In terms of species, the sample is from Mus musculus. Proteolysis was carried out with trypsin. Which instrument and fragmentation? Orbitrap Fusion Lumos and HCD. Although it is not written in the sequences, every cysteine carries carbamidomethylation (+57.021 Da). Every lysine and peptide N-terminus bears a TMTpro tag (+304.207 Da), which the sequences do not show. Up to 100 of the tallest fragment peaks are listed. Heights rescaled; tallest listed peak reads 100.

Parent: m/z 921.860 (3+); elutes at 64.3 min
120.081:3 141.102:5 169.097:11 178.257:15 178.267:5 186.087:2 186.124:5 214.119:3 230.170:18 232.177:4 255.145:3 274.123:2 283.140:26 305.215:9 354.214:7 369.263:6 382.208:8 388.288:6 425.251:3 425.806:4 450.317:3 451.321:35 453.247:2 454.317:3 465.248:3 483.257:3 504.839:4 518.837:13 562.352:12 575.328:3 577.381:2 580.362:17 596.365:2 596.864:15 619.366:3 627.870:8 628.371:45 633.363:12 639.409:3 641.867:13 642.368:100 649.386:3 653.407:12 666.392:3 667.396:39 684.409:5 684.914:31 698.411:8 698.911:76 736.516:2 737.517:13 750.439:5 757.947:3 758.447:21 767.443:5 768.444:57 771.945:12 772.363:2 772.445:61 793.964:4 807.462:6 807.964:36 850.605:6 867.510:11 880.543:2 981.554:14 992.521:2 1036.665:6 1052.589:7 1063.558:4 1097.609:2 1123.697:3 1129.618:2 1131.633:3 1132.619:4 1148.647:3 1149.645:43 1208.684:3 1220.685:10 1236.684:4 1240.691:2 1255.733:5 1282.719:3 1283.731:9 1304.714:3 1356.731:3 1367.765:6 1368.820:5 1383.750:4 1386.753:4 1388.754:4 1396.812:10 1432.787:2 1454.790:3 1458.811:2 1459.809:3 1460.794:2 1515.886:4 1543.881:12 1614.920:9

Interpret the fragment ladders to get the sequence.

In neutral form, the 3+ precursor at m/z 921.860 has a mass of 2762.558 Da.

y series (read from the C-terminus; start 19.018, water plus a proton):
y1 451.321: +432.303 = K(+304.21)
y2 580.362: +129.041 = E
y3 667.396: +87.034 = S
y4 768.444: +101.048 = T
y5 867.510: +99.066 = V
y6 981.554: +114.044 = N
y7 1052.589: +71.035 = A
y8 1149.645: +97.056 = P
y9 1220.685: +71.040 = A
Remaining mass between the last y ion and MH+: 1542.88 = a gap that this step does not resolve

With a proton (1.007) as the starting point, the b ladder from the N-terminus reads:
b1 737.517: +736.510 = K(+304.21) with the terminal +304.21
b2 850.605: +113.088 = L/I
b(n) 1036.665: +186.060 = a gap, perhaps W, or A + D, or E + G
b(n) 1123.697: +87.032 = S
b(n) 1283.731: +160.034 = C(+57.02)
b(n) 1396.812: +113.081 = L/I
b(n) 1543.881: +147.069 = F
b(n) 1614.920: +71.039 = A

That gives KL{186.060}SCLFAPANVTSEK; these steps do not settle the rest. L stands for leucine or isoleucine, which have the same mass.

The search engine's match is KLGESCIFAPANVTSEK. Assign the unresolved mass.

186.060 Da is GE, whose residues add up to 186.064.
Peptide mass: 2762.546 Da (calculated).

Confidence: almost certain
Fragment annotation:
m/z 451.321: y1
m/z 580.362: y2
m/z 667.396: y3
m/z 768.444: y4
m/z 867.510: y5
m/z 981.554: y6
m/z 1052.589: y7
m/z 1149.645: y8
m/z 575.328: y8++
m/z 1220.685: y9
m/z 737.517: b1
m/z 369.263: b1++
m/z 850.605: b2
m/z 425.806: b2++
m/z 454.317: b3++
m/z 1036.665: b4
m/z 518.837: b4++
m/z 1123.697: b5
m/z 562.352: b5++
m/z 1283.731: b6
m/z 642.368: b6++
m/z 1396.812: b7
m/z 698.911: b7++
m/z 1543.881: b8
m/z 772.445: b8++
m/z 1614.920: b9
m/z 807.964: b9++
m/z 649.386: y3-H2O
m/z 750.439: y4-H2O
m/z 425.251: y5-H2O++
m/z 1131.633: y8-H2O
m/z 1132.619: y8-NH3
m/z 633.363: b6-H2O++
m/z 1255.733: a6
m/z 1368.820: a7
m/z 1515.886: a8
m/z 141.102: internal-AP-CO
m/z 169.097: internal-AP
m/z 186.087: internal-AN
m/z 186.124: internal-NV-CO
m/z 214.119: internal-NV
m/z 274.123: internal-CI
m/z 283.140: internal-PAN
m/z 382.208: internal-PANV
m/z 483.257: internal-PANVT
m/z 120.081: imm F
m/z 305.215: intact tag